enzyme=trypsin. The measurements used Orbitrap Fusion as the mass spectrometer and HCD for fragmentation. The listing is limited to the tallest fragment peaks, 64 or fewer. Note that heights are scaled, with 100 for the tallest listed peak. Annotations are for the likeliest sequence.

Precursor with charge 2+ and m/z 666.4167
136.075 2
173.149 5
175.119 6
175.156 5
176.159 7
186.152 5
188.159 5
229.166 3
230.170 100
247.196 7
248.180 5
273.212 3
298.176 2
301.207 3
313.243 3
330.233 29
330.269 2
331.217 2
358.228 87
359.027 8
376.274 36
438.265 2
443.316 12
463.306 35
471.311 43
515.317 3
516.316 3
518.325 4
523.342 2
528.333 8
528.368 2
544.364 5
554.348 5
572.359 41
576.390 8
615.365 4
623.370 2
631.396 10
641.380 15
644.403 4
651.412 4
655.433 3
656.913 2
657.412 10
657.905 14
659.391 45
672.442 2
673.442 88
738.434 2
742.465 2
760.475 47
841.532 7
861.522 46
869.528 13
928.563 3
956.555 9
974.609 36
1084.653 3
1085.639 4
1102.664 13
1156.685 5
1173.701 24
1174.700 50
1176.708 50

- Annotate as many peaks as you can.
  230.170 is tag ion, 673.442 is y4, 358.228 is b1, 760.475 is y5, 861.522 is y6, 659.391 is b4, 471.311 is b2, 572.359 is b3, 974.609 is y7, 376.274 is y1, 463.306 is y2, 330.233 is a1, 641.380 is b4-H2O, 657.905 is p-NH3++, 869.528 is b6, 443.316 is a2, 657.412 is p-H2O++, 631.396 is a4, 956.555 is b7, 576.390 is y3, 841.532 is a6, 544.364 is a3, 554.348 is b3-H2O, 928.563 is a7, 655.433 is y4-H2O, 742.465 is y5-H2O, 738.434 is b5-H2O, 298.176 is internal SPL

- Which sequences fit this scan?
  1. [TMT6plex]-QLTSPLSK[TMT6plex], probability 0.99

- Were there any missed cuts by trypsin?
  The peptide contains none.

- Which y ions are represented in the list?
  y1, y2, y3, y4, y5, y6 and y7.

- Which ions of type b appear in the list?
  b1, b2, b3, b4, b6 and b7.